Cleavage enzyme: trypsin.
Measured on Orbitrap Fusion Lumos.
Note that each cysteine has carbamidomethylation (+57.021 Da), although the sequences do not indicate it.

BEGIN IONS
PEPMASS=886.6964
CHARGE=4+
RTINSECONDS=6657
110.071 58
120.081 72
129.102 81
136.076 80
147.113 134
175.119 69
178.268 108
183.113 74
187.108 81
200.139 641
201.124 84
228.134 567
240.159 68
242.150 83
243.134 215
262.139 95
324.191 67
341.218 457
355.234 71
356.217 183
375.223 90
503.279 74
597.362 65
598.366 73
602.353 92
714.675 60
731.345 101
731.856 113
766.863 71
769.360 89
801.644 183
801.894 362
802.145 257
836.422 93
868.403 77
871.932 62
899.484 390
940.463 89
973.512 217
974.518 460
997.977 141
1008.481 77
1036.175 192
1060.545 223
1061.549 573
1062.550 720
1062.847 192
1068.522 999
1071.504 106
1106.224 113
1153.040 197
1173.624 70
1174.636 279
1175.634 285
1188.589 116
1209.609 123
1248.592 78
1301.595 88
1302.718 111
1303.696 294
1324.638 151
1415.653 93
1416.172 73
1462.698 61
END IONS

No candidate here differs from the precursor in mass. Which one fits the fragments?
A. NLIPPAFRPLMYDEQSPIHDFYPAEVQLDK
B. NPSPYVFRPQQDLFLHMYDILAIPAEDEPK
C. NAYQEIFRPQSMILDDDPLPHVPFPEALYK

Option A.

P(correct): 99%
Fragment matches: immonium H (110.07); immonium F (120.08); y1-H2O (129.10); immonium Y (136.08); y1 (147.11); a2 (200.14); b2 (228.13); int(QL) (242.15); y2 (262.14); b3-NH3 (324.19); b3 (341.22); y3 (375.22); y4 (503.28); y5 (602.35); y12++ (731.35); y27++++ (801.64); y27++++ 13C (801.89); y27++++ 13C2 (802.15); y14++ (836.42); y8 (899.48); y17++ (1008.48); y26+++ (1036.18); y9 (1062.55); y27+++ (1068.52); y28+++ (1106.22); y10 (1209.61); y11 (1324.64); b25-H2O++ (1462.70)